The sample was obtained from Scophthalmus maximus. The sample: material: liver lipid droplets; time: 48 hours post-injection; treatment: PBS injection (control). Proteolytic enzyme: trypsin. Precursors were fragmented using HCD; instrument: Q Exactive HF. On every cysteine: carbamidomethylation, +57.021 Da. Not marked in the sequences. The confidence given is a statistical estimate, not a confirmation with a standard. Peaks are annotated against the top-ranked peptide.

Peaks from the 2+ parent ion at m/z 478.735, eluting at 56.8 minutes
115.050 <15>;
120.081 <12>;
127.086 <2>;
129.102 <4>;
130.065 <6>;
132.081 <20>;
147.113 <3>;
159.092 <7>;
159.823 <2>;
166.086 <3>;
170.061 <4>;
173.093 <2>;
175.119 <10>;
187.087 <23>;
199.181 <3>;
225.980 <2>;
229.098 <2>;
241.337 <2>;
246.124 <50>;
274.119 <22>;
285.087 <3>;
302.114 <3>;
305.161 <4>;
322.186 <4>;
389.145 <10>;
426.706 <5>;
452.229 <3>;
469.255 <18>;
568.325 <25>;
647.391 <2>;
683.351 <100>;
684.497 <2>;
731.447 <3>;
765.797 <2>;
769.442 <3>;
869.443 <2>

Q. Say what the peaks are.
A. 120.081 [F immonium], 159.092 [W immonium], 175.119 [y1], 246.124 [a2], 274.119 [b2], 302.114 [internal-WD], 305.161 [y2-17], 322.186 [y2], 389.145 [b3], 426.706 [y6-17^2], 452.229 [y3-17], 469.255 [y3], 568.325 [y4], 683.351 [y5]

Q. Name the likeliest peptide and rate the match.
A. SWDVFFR [very strong, 99%]

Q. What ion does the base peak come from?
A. For m/z 683.351, the assignment is y5: the last 5 residues (DVFFR), charge 1+.

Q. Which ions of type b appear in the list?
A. b2 and b3.